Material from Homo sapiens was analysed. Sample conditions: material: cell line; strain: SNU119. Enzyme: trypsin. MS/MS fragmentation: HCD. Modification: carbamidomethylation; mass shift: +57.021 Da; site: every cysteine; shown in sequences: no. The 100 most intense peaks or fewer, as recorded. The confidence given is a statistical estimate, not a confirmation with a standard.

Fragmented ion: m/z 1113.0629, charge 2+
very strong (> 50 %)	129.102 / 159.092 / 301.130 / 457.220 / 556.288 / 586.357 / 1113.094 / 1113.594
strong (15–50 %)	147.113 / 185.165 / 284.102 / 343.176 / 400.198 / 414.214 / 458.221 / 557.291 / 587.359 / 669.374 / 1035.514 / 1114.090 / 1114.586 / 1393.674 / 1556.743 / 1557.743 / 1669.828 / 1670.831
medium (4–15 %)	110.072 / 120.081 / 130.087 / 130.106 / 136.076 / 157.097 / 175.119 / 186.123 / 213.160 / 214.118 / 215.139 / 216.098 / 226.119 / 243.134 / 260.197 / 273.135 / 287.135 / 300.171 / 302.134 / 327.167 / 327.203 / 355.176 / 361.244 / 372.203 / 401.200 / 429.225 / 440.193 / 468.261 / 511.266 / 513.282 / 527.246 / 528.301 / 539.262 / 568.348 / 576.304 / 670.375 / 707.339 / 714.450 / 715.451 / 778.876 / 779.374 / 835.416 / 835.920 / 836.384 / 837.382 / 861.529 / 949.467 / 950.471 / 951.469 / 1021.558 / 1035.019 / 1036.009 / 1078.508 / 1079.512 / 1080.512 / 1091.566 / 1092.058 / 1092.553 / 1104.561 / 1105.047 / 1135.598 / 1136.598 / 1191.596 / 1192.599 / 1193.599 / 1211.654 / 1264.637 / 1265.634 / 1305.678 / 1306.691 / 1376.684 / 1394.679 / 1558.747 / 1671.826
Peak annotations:
| m/z | ion |
|---|---|
| 147.113 | y_1 |
| 260.197 | y_2 |
| 361.244 | y_3 |
| 586.357 | y_5 |
| 714.450 | y_6 |
| 1021.558 | y_8 |
| 1135.598 | y_9 |
| 1264.637 | y_10 |
| 1393.674 | y_11 |
| 1556.743 | y_12 |
| 778.876 | y_12²⁺ |
| 1669.828 | y_13 |
| 835.416 | y_13²⁺ |
| 1035.019 | y_16²⁺ |
| 157.097 | b_1 |
| 343.176 | b_2 |
| 457.220 | b_3 |
| 556.288 | b_4 |
| 669.374 | b_5 |
| 130.087 | y_1-NH3 |
| 568.348 | y_5-H2O |
| 440.193 | b_3-NH3 |
| 539.262 | b_4-NH3 |
| 129.102 | a_1 |
| 429.225 | a_3 |
| 185.165 | internal VI-CO |
| 186.123 | internal NV-CO |
| 213.160 | internal VI |
| 214.118 | internal NV |
| 215.139 | internal TI |
| 226.119 | internal PQ |
| 273.135 | internal WN-CO |
| 301.130 | internal WN |
| 327.167 | internal PQT |
| 327.203 | internal NVI |
| 400.198 | internal WNV |
| 513.282 | internal WNVI |
| 120.081 | imm(F) |
| 136.076 | imm(Y) |
| 159.092 | imm(W) |
| 130.106 | a_1 M+1 |
| 302.134 | internal WN M+1 |
| 401.200 | internal WNV M+1 |
| 458.221 | b_3 M+1 |
| 557.291 | b_4 M+1 |
| 587.359 | y_5 M+1 |
| 670.375 | b_5 M+1 |
| 715.451 | y_6 M+1 |
| 779.374 | y_12²⁺ M+1 |
| 835.920 | y_13²⁺ M+1 |
| 1035.514 | y_16²⁺ M+1 |
| 1036.009 | y_16²⁺ M+2 |
| 1136.598 | y_9 M+1 |
| 1265.634 | y_10 M+1 |
| 1394.679 | y_11 M+1 |
| 1557.743 | y_12 M+1 |
| 1558.747 | y_12 M+2 |
| 1670.831 | y_13 M+1 |
| 1671.826 | y_13 M+2 |
Best hit: [Carbamyl]-IWNVIYEENCFKPQTIK [99%]
PTMs: carbamylation on the N-terminus
Formula: C102H153N25O29S
Intensity explained: 71%
Backbone bonds with an ion: 14 of 16
Protein match: ERO1-like protein alpha (ERO1A, Q96HE7)
Species: Homo sapiens
Observed mass: 2224.111 Da
Order not fixed by the main ion series: C10-F11, P13-Q14